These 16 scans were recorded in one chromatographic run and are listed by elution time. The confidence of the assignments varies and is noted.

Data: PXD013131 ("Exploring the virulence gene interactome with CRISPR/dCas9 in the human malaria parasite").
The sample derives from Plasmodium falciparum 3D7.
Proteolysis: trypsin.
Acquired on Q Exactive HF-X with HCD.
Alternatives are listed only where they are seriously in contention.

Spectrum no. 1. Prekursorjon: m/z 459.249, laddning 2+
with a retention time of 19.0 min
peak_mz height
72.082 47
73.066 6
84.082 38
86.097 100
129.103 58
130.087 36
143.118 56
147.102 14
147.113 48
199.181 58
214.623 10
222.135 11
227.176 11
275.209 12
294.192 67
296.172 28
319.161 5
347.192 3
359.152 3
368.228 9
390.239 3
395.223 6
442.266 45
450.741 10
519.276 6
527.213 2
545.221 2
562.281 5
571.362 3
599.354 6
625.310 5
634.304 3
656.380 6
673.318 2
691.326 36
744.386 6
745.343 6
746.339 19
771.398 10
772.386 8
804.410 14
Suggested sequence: ILGDEDKK, probability 99%
Explained peaks:
mz,ion
84.082,imm. K-NH3
86.097,imm. L/I
129.103,y1-H2O
130.087,y1-NH3
147.113,y1
199.181,a2
227.176,b2
275.209,y2
390.239,y3
450.741,parent-NH3^2
519.276,y4
634.304,y5
673.318,y6-H2O
691.326,y6
804.410,y7

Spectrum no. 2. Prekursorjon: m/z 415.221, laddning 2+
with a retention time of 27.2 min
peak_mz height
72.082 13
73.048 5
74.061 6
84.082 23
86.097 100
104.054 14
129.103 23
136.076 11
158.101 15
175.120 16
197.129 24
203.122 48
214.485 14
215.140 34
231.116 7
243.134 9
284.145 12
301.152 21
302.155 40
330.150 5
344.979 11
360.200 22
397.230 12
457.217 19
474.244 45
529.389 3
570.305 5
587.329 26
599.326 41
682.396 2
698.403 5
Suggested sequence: MVGGVNPR, probability 90%
Explained peaks:
mz,ion
72.082,imm. V
104.054,imm. M
175.120,y1
203.122,a2
231.116,b2
599.326,y6
698.403,y7

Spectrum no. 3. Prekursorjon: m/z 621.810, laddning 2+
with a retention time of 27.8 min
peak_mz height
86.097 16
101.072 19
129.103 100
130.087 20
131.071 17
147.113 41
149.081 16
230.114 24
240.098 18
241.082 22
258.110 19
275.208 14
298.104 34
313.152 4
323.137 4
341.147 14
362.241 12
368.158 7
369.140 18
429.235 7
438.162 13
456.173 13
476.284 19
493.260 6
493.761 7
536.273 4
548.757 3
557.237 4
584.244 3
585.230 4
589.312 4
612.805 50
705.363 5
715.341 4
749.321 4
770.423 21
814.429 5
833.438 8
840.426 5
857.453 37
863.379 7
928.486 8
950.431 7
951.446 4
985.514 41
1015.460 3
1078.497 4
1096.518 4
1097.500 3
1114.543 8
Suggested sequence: QEGASFFNSKK, probability 99%
Explained peaks:
mz,ion
101.072,a1
129.103,y1-H2O
130.087,y1-NH3
147.113,y1
230.114,a2
240.098,b2-H2O
241.082,b2-NH3
258.110,b2
275.208,y2
298.104,b3-NH3
362.241,y3
368.158,b4-H2O
369.140,b4-NH3
429.235,y7^2
456.173,b5-NH3
476.284,y4
493.260,y9^2
493.761,y9^2 isotope
548.757,b10^2
612.805,parent-H2O^2
749.321,b7-H2O
770.423,y6
840.426,y7-NH3
857.453,y7
863.379,b8-H2O
928.486,y8
985.514,y9
1078.497,b10-H2O
1096.518,b10
1114.543,y10

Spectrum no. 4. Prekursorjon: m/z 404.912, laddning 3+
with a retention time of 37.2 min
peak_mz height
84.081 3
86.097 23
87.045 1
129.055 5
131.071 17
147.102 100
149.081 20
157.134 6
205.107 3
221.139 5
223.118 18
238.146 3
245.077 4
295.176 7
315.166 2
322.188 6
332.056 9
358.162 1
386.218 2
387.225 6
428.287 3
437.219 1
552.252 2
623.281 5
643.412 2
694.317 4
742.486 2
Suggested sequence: IDELVSKPALK, probability 90%
Explained peaks:
mz,ion
84.081,imm. K-NH3
86.097,imm. L/I
358.162,b3
428.287,y4
643.412,y6
742.486,y7

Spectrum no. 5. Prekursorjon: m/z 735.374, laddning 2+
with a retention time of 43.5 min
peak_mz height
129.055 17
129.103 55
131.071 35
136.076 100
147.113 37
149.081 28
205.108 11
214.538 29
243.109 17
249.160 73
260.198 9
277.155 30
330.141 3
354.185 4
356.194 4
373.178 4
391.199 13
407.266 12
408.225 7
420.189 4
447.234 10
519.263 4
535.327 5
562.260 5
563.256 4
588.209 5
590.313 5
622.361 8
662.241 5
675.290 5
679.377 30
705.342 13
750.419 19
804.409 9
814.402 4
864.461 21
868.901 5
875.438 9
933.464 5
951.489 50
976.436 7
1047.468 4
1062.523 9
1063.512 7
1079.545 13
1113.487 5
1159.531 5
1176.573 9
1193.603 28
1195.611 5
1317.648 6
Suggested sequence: YLNQSNAGSQFIK, probability 99%
Explained peaks:
mz,ion
129.103,y1-H2O
136.076,imm. Y
147.113,y1
243.109,internal NQ
249.160,a2
260.198,y2
277.155,b2
330.141,internal NQS
356.194,internal LNQ
391.199,b3
407.266,y3
420.189,internal GSQF
519.263,b4
535.327,y4
622.361,y5
679.377,y6
750.419,y7
864.461,y8
951.489,y9
1062.523,y10-NH3
1079.545,y10
1176.573,y11-NH3
1193.603,y11

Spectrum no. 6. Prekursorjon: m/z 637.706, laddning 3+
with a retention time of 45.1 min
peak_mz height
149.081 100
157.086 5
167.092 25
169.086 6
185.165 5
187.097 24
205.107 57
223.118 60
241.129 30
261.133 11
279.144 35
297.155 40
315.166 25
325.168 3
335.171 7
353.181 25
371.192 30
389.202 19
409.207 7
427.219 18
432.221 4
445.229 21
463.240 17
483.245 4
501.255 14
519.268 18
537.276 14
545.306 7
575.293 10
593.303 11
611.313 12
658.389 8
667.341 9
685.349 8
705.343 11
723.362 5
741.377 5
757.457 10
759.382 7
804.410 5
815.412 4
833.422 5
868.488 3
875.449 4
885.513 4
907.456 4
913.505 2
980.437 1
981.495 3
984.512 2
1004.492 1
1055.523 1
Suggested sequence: IKDKVNTNLQVILNGGGK, probability 90%
Explained peaks:
mz,ion
432.221,y5
545.306,y6
658.389,y7
757.457,y8
868.488,y9-NH3
885.513,y9
913.505,b8

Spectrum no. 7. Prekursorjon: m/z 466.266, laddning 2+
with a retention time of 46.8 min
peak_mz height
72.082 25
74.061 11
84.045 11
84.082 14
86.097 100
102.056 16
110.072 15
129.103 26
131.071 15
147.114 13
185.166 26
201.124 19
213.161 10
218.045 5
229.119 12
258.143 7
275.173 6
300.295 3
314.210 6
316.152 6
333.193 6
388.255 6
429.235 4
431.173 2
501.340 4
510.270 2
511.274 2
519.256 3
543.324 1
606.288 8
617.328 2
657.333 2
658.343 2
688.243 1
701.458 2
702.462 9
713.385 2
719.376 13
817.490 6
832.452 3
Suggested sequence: VILSGEWK, probability 99%
Explained peaks:
mz,ion
72.082,imm. V
84.045,imm. E-H2O
84.082,imm. K-NH3
86.097,imm. L/I
102.056,imm. E
129.103,y1-H2O
147.114,y1
185.166,a2
201.124,internal LS
213.161,b2
258.143,internal LSG
314.210,internal ILS
333.193,y2
519.256,y4
606.288,y5
719.376,y6
832.452,y7

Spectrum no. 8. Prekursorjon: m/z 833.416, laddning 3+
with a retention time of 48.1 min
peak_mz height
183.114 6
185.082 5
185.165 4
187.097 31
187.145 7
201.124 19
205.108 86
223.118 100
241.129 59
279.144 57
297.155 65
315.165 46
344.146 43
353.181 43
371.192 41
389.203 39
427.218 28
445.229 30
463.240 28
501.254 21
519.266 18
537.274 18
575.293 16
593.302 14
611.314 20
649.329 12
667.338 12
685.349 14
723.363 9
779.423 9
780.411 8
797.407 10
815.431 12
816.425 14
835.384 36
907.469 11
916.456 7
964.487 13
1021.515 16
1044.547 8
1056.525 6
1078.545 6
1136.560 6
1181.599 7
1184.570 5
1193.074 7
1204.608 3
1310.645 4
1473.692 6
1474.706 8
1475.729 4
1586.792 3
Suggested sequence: IDDINNLNIYEHKETMHLSAK, probability 90%
Explained peaks:
mz,ion
201.124,a2
344.146,b3
907.469,y15^2
916.456,y8
964.487,y16^2
1021.515,y17^2
1044.547,y9
1181.599,y10
1184.570,y20-NH3^2
1193.074,y20^2
1310.645,y11
1473.692,y12
1474.706,y12 isotope
1586.792,y13

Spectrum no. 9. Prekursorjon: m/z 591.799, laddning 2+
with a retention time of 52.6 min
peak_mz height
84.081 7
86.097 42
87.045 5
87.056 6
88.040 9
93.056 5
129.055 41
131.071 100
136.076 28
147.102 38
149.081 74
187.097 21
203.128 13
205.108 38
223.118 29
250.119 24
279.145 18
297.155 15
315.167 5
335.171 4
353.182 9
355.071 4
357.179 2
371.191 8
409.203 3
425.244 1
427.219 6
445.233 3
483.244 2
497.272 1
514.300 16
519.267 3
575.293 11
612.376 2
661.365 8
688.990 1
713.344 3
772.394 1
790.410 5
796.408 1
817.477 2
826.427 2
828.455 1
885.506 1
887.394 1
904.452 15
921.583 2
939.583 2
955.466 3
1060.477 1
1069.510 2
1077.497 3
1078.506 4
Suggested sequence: INELNNYFR, probability 90%
Explained peaks:
mz,ion
86.097,imm. L/I
87.056,imm. N
136.076,imm. Y
357.179,b3
713.344,y5
826.427,y6
955.466,y7
1069.510,y8

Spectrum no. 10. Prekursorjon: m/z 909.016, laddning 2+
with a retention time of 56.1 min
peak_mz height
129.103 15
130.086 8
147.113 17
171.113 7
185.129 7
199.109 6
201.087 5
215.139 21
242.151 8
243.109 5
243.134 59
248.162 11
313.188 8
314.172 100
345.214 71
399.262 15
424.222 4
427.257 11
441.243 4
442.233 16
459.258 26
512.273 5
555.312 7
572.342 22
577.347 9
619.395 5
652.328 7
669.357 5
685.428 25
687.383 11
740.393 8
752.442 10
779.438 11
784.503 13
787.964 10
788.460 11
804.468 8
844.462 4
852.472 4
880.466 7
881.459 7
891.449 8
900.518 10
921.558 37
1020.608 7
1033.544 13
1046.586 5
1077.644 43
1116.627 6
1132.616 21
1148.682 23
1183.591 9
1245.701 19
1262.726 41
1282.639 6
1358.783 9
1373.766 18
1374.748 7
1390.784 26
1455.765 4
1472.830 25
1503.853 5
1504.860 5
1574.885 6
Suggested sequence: IEALQNAGVHVILNPTK, probability 99%
Explained peaks:
mz,ion
129.103,y1-H2O
130.086,y1-NH3
147.113,y1
171.113,internal PT-CO
185.129,internal AL
199.109,internal PT
201.087,internal EA
215.139,a2
242.151,internal LQ
243.109,internal QN
243.134,b2
248.162,y2
313.188,internal ALQ
314.172,b3
345.214,y3
399.262,a4
427.257,b4
441.243,y4-H2O
442.233,y4-NH3
459.258,y4
555.312,b5
572.342,y5
652.328,b6-NH3
669.357,b6
685.428,y6
687.383,y13-NH3^2
740.393,b7
752.442,y14^2
779.438,y15-NH3^2
784.503,y7
787.964,y15^2
788.460,y15^2 isotope
852.472,y16^2
921.558,y8
1033.544,b10
1077.644,y10
1132.616,b11
1148.682,y11
1245.701,b12
1262.726,y12
1358.783,b13
1373.766,y13-NH3
1390.784,y13
1472.830,b14

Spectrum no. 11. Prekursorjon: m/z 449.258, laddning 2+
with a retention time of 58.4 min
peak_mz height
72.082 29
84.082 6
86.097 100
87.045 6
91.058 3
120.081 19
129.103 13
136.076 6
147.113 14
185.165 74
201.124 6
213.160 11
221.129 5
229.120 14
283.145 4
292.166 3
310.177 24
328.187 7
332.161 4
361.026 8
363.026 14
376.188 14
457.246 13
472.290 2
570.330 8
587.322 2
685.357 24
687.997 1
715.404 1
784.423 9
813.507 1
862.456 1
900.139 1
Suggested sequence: LVDIFYK, probability 75%; or IVDLFYK, probability 20%
I/L variants: identical fragment masses.
Explained peaks for the first candidate:
mz,ion
72.082,imm. V
84.082,imm. K-NH3
86.097,imm. L/I
120.081,imm. F
129.103,y1-H2O
136.076,imm. Y
147.113,y1
185.165,a2
201.124,internal DI-CO
213.160,b2
229.120,internal DI
292.166,y2-H2O
310.177,y2
328.187,b3
376.188,internal DIF
457.246,y3
570.330,y4
685.357,y5
784.423,y6

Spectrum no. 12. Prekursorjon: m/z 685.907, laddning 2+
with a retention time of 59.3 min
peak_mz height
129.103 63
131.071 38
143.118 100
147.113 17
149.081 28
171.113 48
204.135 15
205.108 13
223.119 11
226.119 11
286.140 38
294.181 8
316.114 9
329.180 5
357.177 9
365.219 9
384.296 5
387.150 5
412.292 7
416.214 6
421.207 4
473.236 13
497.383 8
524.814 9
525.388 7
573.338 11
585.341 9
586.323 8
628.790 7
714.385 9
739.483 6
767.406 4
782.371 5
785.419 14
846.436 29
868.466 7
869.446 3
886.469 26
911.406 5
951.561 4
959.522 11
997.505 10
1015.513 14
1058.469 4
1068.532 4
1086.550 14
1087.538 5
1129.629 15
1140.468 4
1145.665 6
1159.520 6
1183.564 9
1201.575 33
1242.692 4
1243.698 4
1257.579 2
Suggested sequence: KLGILPYLGPDGK, probability 99%
Explained peaks:
mz,ion
129.103,y1-H2O
147.113,y1
204.135,y2
384.296,a4
412.292,b4
416.214,y4
473.236,y5
586.323,y6
846.436,y8
959.522,y9
1129.629,y11

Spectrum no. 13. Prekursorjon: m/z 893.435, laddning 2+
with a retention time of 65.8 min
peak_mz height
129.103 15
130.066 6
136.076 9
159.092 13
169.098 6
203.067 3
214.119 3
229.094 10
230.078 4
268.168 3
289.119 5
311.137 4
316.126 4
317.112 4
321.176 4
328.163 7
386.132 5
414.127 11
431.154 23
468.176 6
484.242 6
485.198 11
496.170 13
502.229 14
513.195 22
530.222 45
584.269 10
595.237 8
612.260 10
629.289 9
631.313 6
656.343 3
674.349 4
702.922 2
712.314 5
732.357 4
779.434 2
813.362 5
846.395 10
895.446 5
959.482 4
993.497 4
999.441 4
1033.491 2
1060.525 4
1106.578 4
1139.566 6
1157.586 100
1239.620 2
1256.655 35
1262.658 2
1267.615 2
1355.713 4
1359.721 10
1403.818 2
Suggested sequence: SDNNVVPTINTFYSSK, probability 99%
Explained peaks:
mz,ion
129.103,y1-H2O
136.076,imm. Y
203.067,b2
214.119,internal NV
229.094,internal NN
230.078,internal DN
289.119,a3
311.137,internal FY
317.112,b3
321.176,y3
328.163,internal NNV
414.127,b4-NH3
431.154,b4
484.242,y4
502.229,a5
513.195,b5-NH3
530.222,b5
612.260,b6-NH3
629.289,b6
631.313,y5
674.349,internal PTINTF
732.357,y6
846.395,y7
959.482,y8
1060.525,y9
1139.566,y10-H2O
1157.586,y10
1239.620,y11-NH3
1256.655,y11
1355.713,y12

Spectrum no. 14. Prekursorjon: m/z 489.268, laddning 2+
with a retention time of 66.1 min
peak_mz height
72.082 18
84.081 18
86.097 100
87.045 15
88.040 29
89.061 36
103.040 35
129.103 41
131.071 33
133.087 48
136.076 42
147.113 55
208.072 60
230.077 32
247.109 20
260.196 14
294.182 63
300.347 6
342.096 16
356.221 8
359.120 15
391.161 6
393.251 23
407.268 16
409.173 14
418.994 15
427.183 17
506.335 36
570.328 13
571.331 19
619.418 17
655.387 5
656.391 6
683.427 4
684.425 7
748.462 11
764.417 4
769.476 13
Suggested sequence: NDEVIFLK, probability 98%
Explained peaks:
mz,ion
72.082,imm. V
84.081,imm. K-NH3
86.097,imm. L/I
88.040,imm. D
129.103,y1-H2O
147.113,y1
230.077,b2
260.196,y2
342.096,b3-NH3
359.120,b3
407.268,y3
619.418,y5
748.462,y6

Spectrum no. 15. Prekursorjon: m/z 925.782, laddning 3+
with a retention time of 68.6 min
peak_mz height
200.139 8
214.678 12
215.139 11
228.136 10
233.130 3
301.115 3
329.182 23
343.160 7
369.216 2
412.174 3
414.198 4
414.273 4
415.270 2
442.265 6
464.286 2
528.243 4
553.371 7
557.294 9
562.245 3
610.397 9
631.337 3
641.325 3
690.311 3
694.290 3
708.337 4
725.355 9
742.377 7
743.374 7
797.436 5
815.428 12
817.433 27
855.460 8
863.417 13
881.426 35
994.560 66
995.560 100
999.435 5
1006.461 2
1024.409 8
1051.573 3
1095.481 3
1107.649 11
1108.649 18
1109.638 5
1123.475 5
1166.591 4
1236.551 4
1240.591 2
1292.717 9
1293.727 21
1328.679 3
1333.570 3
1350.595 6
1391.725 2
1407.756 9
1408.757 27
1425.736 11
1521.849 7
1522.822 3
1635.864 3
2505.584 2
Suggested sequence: HNDNNVESNVLNPYNTNSYNVLLK, probability 90%
Explained peaks:
mz,ion
412.174,b7^2
562.245,b10^2
694.290,b6
1024.409,b9
1051.573,y9
1095.481,b19^2
1123.475,b10
1236.551,b11
1328.679,y11
1333.570,b12-NH3
1350.595,b12
1425.736,y12
1635.864,y14-NH3

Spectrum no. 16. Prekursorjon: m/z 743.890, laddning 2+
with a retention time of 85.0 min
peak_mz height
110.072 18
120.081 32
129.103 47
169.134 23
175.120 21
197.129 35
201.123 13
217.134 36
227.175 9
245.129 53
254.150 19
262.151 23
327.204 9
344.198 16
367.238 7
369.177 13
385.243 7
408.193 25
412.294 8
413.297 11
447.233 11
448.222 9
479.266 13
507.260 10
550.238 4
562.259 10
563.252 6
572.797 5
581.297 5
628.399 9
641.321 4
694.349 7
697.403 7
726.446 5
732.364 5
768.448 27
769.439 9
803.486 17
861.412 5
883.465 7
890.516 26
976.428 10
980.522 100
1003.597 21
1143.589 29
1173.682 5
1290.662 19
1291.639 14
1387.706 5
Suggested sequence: VPFYPDAYFLVR, probability 99%
Explained peaks:
mz,ion
120.081,imm. F
169.134,a2
175.120,y1
197.129,b2
217.134,internal PF-CO
245.129,internal PF
344.198,b3
408.193,internal PFY
479.266,a4
507.260,b4
694.349,y11^2
697.403,y5
768.448,y6
883.465,y7
980.522,y8
1143.589,y9
1290.662,y10
1387.706,y11